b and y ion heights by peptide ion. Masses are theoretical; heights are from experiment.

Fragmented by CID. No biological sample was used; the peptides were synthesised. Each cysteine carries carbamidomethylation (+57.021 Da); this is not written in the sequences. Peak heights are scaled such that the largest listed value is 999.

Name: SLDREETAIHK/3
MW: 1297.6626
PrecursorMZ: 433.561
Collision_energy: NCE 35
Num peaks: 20
147.113 10 y(1)
201.123 120 b(2)
234.650 20 y(4)^2+
284.172 20 y(2)
285.174 80 y(5)^2+
316.150 10 b(3)
349.695 20 y(6)^2+
365.672 40 b(6)^2+
397.256 80 y(3)
416.196 60 b(7)^2+
451.714 10 b(8)^2+
468.293 100 y(4)
492.267 80 y(8)^2+
549.781 999 y(9)^2+
569.341 100 y(5)
576.786 50 b(10)^2+
601.294 50 b(5)
606.323 90 y(10)^2+
730.337 70 b(6)
1015.505 10 b(9)

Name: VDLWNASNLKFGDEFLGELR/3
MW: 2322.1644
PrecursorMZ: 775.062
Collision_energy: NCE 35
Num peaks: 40
288.203 180 y(2)
328.187 100 b(3)
417.246 90 y(3)
432.235 10 y(7)^2+
474.267 719 y(4)
489.748 40 y(8)^2+
514.266 150 b(4)
518.259 10 y(9)^2+
571.304 70 b(10)^2+
587.351 460 y(5)
591.793 280 y(10)^2+
628.309 160 b(5)
644.838 110 b(11)^2+
655.841 70 y(11)^2+
673.349 60 b(12)^2+
699.346 190 b(6)
712.383 250 y(12)^2+
730.862 130 b(13)^2+
734.420 360 y(6)
786.378 60 b(7)
795.383 70 b(14)^2+
812.920 360 y(14)^2+
848.439 450 y(15)^2+
863.462 170 y(7)
868.918 80 b(15)^2+
900.421 90 b(8)
905.460 589 y(16)^2+
925.460 180 b(16)^2+
953.970 30 b(17)^2+
978.489 120 y(8)
998.500 999 y(17)^2+
1013.505 40 b(9)
1018.492 110 b(18)^2+
1035.510 320 y(9)
1055.042 629 y(18)^2+
1075.034 40 b(19)^2+
1112.555 260 y(19)^2+
1141.600 100 b(10)
1182.579 180 y(10)
1288.668 20 b(11)

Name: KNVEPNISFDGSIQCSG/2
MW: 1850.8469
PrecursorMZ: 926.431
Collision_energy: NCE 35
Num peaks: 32
323.102 100 y(3)
342.214 40 b(3)
451.161 150 y(4)
471.256 310 b(4)
564.245 70 y(5)
568.309 40 b(5)
572.785 20 b(10)^2+
601.296 20 b(11)^2+
644.812 30 b(12)^2+
651.277 40 y(6)
682.352 90 b(6)
701.354 80 b(13)^2+
708.298 150 y(7)
765.383 140 b(14)^2+
795.436 999 b(7)
823.325 280 y(8)
845.399 420 b(15)^2+
882.468 270 b(8)
888.915 480 b(16)^2+
970.393 180 y(9)
1029.536 260 b(9)
1057.426 819 y(10)
1144.563 250 b(10)
1170.510 70 y(11)
1201.585 70 b(11)
1284.552 20 y(12)
1288.617 120 b(12)
1381.605 739 y(13)
1401.701 330 b(13)
1510.648 60 y(14)
1529.759 210 b(14)
1609.716 20 y(15)

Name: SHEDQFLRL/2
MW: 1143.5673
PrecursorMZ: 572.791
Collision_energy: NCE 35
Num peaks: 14
225.098 559 b(2)
288.203 150 y(2)
354.141 200 b(3)
401.287 90 y(3)
469.168 170 b(4)
507.244 639 b(8)^2+
529.275 420 y(8)^2+
548.355 150 y(4)
597.226 60 b(5)
676.414 270 y(5)
744.295 60 b(6)
791.441 460 y(6)
857.379 110 b(7)
920.484 999 y(7)

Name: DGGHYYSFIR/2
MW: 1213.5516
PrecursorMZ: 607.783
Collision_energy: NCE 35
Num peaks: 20
175.119 39 y(1)
288.203 65 y(2)
347.135 26 b(6)^2+
367.136 234 b(4)
390.651 13 b(7)^2+
435.271 104 y(3)
464.185 13 b(8)^2+
493.248 467 y(7)^2+
520.727 26 b(9)^2+
522.303 584 y(4)
530.199 350 b(5)
550.270 947 y(9)^2+
685.367 973 y(5)
693.263 169 b(6)
780.295 78 b(7)
848.430 999 y(6)
927.363 78 b(8)
985.489 26 y(7)
1040.447 143 b(9)
1042.510 26 y(8)

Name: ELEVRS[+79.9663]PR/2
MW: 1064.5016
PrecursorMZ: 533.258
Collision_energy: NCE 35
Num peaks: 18
175.119 130 y(1)
243.134 10 b(2)
272.172 999 y(2)
298.139 40 y(4)^2+
314.177 30 b(5)^2+
347.673 50 y(5)^2+
372.177 20 b(3)
412.195 40 y(6)^2+
439.170 80 y(3)
446.202 10 b(7)^2+
468.737 100 y(7)^2+
471.245 30 b(4)
595.271 50 y(4)
627.346 30 b(5)
694.340 50 y(5)
794.344 200 b(6)
823.382 30 y(6)
891.397 60 b(7)

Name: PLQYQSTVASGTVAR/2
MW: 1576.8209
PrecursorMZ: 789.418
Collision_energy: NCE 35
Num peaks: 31
246.156 30 y(2)
339.203 390 b(3)
345.224 50 y(3)
380.719 20 y(8)^2+
446.272 60 y(4)
474.759 70 y(10)^2+
502.266 240 b(4)
503.294 350 y(5)
538.788 20 y(11)^2+
590.326 559 y(6)
620.320 40 y(12)^2+
630.325 609 b(5)
661.363 999 y(7)
684.349 120 y(13)^2+
717.357 130 b(6)
740.891 40 y(14)^2+
760.431 509 y(8)
818.404 40 b(7)
861.479 350 y(9)
917.473 100 b(8)
948.511 879 y(10)
988.510 120 b(9)
1075.542 80 b(10)
1076.569 529 y(11)
1132.563 10 b(11)
1233.611 20 b(12)
1239.633 589 y(12)
1332.679 10 b(13)
1367.691 120 y(13)
1403.717 30 b(14)
1480.775 10 y(14)